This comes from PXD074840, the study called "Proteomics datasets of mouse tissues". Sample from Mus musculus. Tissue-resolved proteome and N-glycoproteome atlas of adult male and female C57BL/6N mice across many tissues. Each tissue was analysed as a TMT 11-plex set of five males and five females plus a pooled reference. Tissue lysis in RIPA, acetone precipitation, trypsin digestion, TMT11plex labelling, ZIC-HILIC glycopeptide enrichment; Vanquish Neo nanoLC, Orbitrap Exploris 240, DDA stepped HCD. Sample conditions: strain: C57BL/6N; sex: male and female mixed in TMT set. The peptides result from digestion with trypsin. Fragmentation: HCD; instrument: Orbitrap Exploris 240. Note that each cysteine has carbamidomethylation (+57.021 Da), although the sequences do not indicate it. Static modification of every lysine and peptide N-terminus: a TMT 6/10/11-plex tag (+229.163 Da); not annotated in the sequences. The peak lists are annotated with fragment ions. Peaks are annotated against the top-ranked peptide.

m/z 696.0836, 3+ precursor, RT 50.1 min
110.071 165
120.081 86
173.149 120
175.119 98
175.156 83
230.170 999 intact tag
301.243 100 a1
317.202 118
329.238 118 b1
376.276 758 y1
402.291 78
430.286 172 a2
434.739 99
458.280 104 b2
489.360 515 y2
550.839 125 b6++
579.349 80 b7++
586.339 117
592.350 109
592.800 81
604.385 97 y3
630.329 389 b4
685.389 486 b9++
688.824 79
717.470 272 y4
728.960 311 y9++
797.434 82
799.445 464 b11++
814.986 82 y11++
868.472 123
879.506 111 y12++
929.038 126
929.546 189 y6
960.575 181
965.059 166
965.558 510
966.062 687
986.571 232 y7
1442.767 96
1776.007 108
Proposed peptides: {"VEGDLKGPDIDIK": "almost certain, 99%"}
Modifications: only the fixed ones; Molecular formula: C85[13C]12H163N18[15N]3O28; Error: -0.0 ppm; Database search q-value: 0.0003; Source protein: AHNAK nucleoprotein (Ahnak, E9Q616); Position in protein: 1343-1355; Species: Mus musculus; Observed mass: 2085.229 Da; Order not shown by the fragments: G3-D4, L5-K6, P8-D9
Another precursor seems to contribute: QDLPNAMNAAEITDK (3+, m/z 697.04): b3 586.339, y3 592.350, b5 797.434, b6 868.472